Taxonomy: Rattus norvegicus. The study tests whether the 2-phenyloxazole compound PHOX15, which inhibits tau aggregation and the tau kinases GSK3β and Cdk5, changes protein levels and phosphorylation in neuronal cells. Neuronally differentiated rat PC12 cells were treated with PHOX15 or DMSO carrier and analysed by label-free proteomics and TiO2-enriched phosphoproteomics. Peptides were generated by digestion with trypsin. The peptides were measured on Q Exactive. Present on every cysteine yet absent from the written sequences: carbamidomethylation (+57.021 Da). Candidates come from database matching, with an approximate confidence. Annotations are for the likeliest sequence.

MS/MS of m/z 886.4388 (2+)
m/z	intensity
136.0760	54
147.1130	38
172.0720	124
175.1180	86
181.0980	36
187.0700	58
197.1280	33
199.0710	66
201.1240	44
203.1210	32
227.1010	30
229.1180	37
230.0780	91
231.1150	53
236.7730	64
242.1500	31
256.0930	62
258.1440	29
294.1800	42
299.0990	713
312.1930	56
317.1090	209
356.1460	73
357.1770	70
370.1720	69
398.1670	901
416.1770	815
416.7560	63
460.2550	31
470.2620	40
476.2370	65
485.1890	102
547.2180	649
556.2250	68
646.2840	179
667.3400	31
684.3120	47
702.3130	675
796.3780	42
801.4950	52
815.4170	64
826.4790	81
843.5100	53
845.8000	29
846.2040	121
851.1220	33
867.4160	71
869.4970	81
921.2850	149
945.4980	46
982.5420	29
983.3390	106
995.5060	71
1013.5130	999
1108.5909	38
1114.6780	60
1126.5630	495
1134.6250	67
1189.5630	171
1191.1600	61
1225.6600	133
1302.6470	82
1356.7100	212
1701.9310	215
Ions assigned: 147.1130 y1, 476.2370 y4, 815.4170 y7, 1013.5130 y9, 1225.6600 y11, 1356.7100 y12, 230.0780 b2, 317.1090 b3, 416.1770 b4, 547.2180 b5, 646.2840 b6, 201.1240 y2-NH3, 684.3120 y6-H2O, 995.5060 y9-H2O, 1108.5909 y10-H2O, 299.0990 b3-H2O, 398.1670 b4-H2O, 203.1210 VM-CO internal, 227.1010 PE internal, 231.1150 VM internal, 294.1800 LPT-H2O internal, 312.1930 LPT internal, 356.1460 PEE internal, 485.1890 PEEE internal, 556.2250 PEEEA internal
Best hit: (carb)-GESVMVLPTLPEEEAK (confidence 90%)
Modified residues: carbamylation on the N-terminus | Calculated mass: 1770.8710 Da | Matched intensity: 61% | Protein: Peroxiredoxin-6 (Prdx6, O35244) | Residues: 184-199